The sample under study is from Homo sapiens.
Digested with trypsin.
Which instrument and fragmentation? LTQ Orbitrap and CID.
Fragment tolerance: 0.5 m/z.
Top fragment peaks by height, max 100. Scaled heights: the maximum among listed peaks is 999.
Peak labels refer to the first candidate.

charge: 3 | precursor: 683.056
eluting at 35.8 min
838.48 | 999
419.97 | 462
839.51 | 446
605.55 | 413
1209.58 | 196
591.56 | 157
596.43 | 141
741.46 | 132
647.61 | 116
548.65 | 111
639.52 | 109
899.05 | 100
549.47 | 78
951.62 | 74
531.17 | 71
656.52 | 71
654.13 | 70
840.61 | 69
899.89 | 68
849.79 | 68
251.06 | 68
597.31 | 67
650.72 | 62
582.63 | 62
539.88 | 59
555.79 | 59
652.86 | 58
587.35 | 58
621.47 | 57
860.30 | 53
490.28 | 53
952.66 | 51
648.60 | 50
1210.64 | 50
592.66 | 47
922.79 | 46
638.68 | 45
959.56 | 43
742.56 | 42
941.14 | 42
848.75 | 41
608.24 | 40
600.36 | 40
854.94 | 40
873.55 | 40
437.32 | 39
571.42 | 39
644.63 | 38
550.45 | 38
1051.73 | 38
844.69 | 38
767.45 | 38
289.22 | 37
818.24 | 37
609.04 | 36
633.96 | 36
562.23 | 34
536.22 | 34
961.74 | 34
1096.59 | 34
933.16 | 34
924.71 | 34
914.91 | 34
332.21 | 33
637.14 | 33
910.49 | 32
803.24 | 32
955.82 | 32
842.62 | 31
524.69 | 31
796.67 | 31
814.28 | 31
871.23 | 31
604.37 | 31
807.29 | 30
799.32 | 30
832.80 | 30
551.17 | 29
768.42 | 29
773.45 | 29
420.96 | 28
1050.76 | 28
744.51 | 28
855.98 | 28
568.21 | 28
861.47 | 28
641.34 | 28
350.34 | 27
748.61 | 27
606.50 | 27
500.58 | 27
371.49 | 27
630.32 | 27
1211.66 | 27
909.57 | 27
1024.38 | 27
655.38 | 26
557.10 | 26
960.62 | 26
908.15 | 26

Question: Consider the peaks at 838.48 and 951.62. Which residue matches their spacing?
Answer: That is a gap of 113.14, so it matches leucine or isoleucine (L/I) (residue mass 113.08).

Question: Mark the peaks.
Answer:
y7 838.48
y7^2 419.97
y7 13C 839.51
b11^2 605.55
b11 1209.58
b11-H2O^2 596.43
y6 741.46
b10^2 548.65
b6 639.52
y16^2 899.05
y8 951.62
b2 251.06
y8 13C 952.66
b11 13C 1210.64
y6 13C 742.56
b4 437.32
b7 767.45
y2 289.22
b10 1096.59
y9 1050.76
b3 350.34

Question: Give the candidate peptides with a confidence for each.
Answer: HLVSTTKTEVIPPLIENR, very high

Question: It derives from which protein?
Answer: Apolipoprotein B-100 (APOB, P04114), residues 943 to 960.

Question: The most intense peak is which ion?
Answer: The identity of the m/z 838.48 peak is y7: the last 7 residues (PPLIENR), charge 1+.

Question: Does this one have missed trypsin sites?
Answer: 1, after K7.